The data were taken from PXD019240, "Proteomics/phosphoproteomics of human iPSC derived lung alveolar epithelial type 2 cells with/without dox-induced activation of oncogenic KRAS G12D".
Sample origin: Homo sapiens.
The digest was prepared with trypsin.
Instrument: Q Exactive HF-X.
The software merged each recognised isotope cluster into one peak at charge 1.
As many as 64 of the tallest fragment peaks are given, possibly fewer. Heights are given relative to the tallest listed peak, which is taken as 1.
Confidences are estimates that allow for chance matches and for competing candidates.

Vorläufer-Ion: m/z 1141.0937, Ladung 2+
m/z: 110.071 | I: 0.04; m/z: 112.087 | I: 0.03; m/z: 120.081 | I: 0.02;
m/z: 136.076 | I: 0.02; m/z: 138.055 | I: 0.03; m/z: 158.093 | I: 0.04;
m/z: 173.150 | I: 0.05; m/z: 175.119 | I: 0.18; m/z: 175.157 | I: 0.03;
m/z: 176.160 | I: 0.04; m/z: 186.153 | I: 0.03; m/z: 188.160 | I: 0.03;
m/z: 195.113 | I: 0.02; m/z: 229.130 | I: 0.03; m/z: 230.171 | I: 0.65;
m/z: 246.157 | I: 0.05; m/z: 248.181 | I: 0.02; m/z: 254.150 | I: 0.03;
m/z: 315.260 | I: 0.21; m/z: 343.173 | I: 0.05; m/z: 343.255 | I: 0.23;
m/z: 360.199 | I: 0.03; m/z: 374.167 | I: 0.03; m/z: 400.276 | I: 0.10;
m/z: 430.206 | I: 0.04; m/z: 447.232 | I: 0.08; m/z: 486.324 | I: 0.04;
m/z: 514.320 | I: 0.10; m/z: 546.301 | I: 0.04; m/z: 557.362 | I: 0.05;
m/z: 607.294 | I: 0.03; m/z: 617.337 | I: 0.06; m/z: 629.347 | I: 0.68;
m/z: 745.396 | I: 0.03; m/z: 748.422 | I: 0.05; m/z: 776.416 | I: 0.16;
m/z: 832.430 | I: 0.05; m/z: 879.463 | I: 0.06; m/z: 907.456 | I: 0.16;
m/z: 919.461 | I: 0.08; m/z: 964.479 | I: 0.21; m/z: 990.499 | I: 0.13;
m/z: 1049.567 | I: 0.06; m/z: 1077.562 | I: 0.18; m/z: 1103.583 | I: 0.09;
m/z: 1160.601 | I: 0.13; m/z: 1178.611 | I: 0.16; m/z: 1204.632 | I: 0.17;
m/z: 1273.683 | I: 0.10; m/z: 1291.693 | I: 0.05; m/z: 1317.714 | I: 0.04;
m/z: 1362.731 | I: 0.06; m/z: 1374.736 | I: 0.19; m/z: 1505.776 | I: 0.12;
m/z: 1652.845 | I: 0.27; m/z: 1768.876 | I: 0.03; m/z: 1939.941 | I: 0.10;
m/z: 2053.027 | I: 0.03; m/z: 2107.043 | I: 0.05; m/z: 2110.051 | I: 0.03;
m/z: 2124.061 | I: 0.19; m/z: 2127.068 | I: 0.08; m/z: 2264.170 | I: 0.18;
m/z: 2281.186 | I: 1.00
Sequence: [+229.1629]-LGNDFMGITLASSQAVSNAR
ID confidence: near certain, 99%
Calculated mass: 2280.1735 Da
Error: -0.3 ppm
Intensity explained: 85%
Cleavages seen: 19 of 19
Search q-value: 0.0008
Protein: Glyoxalase domain-containing protein 4 (GLOD4, Q9HC38)
Position in protein: 97-116
Measured neutral mass: 2280.173 Da
Annotation: 112.087 [imm. R-NH3] | 120.081 [imm. F] | 158.093 [y1-NH3] | 175.119 [y1] | 229.130 [y2-NH3] | 230.171 [cleaved tag] | 246.157 [y2] | 315.260 [a1] | 343.173 [y3-NH3] | 343.255 [b1] | 360.199 [y3] | 374.167 [internal-ASSQ] | 400.276 [b2] | 430.206 [y4-NH3] | 447.232 [y4] | 486.324 [a3] | 514.320 [b3] | 546.301 [y5] | 617.337 [y6] | 629.347 [b4] | 745.396 [y7] | 748.422 [a5] | 776.416 [b5] | 832.430 [y8] | 879.463 [a6] | 907.456 [b6] | 919.461 [y9] | 964.479 [b7] | 990.499 [y10] | 1049.567 [a8] | 1077.562 [b8] | 1103.583 [y11] | 1160.601 [b9-H2O] | 1178.611 [b9] | 1204.632 [y12] | 1273.683 [b10-H2O] | 1291.693 [b10] | 1317.714 [y13] | 1362.731 [b11] | 1374.736 [y14] | 1505.776 [y15] | 1652.845 [y16] | 2281.186 [precursor]